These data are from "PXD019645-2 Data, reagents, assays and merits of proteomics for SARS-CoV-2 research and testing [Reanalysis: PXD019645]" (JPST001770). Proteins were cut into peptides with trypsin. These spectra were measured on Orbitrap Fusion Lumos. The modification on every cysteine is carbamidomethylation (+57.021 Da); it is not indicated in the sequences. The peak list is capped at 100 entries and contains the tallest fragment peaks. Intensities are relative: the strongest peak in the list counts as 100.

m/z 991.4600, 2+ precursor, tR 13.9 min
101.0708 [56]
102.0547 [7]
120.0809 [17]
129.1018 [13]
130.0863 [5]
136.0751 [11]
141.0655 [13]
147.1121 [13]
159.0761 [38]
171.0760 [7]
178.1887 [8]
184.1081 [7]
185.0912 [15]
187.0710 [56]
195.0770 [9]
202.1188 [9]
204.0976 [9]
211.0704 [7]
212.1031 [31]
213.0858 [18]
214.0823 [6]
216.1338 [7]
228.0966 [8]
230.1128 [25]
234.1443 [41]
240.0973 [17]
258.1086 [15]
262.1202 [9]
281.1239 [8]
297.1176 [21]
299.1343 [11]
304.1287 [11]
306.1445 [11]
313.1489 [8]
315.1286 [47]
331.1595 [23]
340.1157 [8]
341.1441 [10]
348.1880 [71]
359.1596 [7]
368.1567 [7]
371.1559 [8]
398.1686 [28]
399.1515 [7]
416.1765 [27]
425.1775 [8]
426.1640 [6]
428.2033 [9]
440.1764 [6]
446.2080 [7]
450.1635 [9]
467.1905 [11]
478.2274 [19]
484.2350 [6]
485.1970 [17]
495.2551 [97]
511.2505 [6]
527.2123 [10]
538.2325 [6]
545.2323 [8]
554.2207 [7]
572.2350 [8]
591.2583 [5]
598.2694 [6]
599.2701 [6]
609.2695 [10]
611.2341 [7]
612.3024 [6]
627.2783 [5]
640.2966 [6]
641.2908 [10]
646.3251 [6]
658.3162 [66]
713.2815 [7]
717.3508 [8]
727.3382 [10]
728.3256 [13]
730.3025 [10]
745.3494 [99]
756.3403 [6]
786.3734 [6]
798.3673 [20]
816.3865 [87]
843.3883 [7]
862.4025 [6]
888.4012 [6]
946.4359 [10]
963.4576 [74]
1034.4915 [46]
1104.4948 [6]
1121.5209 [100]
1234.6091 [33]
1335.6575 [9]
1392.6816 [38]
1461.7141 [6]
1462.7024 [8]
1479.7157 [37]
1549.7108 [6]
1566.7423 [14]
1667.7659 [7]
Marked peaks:
y1 147.1121
y2 234.1443
y3 348.1880
y4 495.2551
y5 658.3162
y6 745.3494
y7 816.3865
y8 963.4576
y9 1034.4915
y10 1121.5209
y11 1234.6091
y12 1335.6575
y13 1392.6816
y14 1479.7157
y15 1566.7423
b2 187.0710
b3 315.1286
b4 416.1765
y1-H2O 129.1018
y1-NH3 130.0863
y2-H2O 216.1338
y3-NH3 331.1595
y4-NH3 478.2274
y5-NH3 641.2908
y6-H2O 727.3382
y6-NH3 728.3256
y7-H2O 798.3673
y8-NH3 946.4359
y10-NH3 1104.4948
y14-H2O 1461.7141
y15-NH3 1549.7108
b3-H2O 297.1176
b4-H2O 398.1686
b4-NH3 399.1515
b5-H2O 485.1970
b6-H2O 572.2350
b8-H2O 730.3025
b9-H2O 843.3883
a2 159.0761
int(QT-CO) 202.1188
int(QT-H2O) 212.1031
int(QT) 230.1128
int(EQ-H2O) 240.0973
int(EQ) 258.1086
int(FN) 262.1202
int(SAF) 306.1445
int(YFN) 425.1775
Imm-Q 101.0708
Imm-E 102.0547
Imm-F 120.0809
Imm-Y 136.0751
Assignment: GEQTSSGTLSAFASYFNSK
Estimated probability: 0.99
Modified residues: none
Formula: C86H128N22O32
Bond coverage: 17 of 18
Residues the ladder does not order: G1-E2